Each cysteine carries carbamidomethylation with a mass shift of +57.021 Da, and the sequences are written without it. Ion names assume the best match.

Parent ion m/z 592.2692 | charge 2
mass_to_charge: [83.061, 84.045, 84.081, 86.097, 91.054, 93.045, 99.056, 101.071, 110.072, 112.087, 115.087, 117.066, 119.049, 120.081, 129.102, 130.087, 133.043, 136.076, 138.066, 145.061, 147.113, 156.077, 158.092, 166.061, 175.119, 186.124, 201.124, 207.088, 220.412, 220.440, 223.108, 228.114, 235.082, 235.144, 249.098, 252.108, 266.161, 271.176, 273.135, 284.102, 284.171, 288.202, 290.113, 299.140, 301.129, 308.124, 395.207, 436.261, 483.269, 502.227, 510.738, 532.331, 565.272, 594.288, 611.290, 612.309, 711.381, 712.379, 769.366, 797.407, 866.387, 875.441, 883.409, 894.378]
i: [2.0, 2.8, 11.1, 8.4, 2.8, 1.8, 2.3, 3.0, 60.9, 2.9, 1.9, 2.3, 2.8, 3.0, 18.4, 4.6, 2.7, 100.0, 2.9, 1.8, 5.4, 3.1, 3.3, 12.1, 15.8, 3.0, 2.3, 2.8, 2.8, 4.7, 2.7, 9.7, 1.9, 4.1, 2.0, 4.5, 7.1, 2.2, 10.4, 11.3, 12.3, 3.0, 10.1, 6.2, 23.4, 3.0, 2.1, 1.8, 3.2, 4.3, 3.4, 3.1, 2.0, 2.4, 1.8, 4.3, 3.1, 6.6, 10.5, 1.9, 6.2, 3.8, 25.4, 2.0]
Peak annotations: imm(L/I) (86.097) | imm(H) (110.072) | imm(R-NH3) (112.087) | imm(C(cam)) (133.043) | imm(Y) (136.076) | y1-NH3 (158.092) | y1 (175.119) | internal-HN (252.108) | y2-NH3 (271.176) | a2 (273.135) | y2 (288.202) | b2 (301.129) | y8-NH3++ (502.227) | y8++ (510.738) | y6 (769.366) | y7-NH3 (866.387) | y7 (883.409)
Peptide candidates:
- YHNGTCYLR (confident, 99%)
Modifications: only the fixed ones
Molecular formula: C51H74N16O15S
Matched intensity: 58%
Bond coverage: 5 of 8
Organism: Saccharomyces cerevisiae
Measured neutral mass: 1182.524 Da
Residues the ladder does not order: G4-Y7

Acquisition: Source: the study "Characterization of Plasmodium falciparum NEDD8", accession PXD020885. Sample source (organism): Saccharomyces cerevisiae. Conditions of this sample: strain: BY4741; material: anti-HA immunoprecipitate of cell lysate; genotype: rub1 deletion expressing HA-tagged P. falciparum NEDD8; treatment: anti-HA immunoprecipitation; medium: YPD; extract: in-gel tryptic digest. Peptides were produced with trypsin as the protease. Acquisition: HCD on Q Exactive HF.